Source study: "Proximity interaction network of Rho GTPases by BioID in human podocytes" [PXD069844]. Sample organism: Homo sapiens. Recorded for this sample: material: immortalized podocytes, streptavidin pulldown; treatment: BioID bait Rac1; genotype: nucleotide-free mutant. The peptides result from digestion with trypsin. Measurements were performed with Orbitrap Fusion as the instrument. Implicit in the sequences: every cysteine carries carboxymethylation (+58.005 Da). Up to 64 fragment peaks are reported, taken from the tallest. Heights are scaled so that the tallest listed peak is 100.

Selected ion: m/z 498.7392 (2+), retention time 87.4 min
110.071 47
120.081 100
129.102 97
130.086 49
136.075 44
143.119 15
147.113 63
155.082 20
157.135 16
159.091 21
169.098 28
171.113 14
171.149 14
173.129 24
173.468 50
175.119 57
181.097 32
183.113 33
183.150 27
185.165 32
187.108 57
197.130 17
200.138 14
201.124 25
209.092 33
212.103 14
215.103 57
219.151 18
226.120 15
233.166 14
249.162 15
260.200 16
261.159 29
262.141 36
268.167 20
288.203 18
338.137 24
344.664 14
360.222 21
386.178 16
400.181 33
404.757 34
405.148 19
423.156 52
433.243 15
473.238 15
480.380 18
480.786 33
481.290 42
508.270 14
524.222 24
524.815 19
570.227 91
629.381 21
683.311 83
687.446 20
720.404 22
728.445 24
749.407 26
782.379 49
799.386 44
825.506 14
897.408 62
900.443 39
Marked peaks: 120.081 [imm. F], 129.102 [y1-H2O], 130.086 [y1-NH3], 147.113 [y1], 187.108 [a2], 215.103 [b2], 262.141 [y2], 405.148 [y3-H2O], 423.156 [y3], 570.227 [y4], 683.311 [y5], 782.379 [y6], 897.408 [y7]
Top candidate: VDVIFCDK
Confidence: 0.99
Modifications: only the fixed ones
Molecular formula: C44H69N9O15S
Theoretical neutral mass: 995.4634 Da
Intensity explained: 39%
Cleavages seen: 7 of 7
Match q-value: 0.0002
Source protein: Ubiquitin carboxyl-terminal hydrolase 7 (USP7, Q93009)
Position in protein: 794-801
Observed mass: 995.464 Da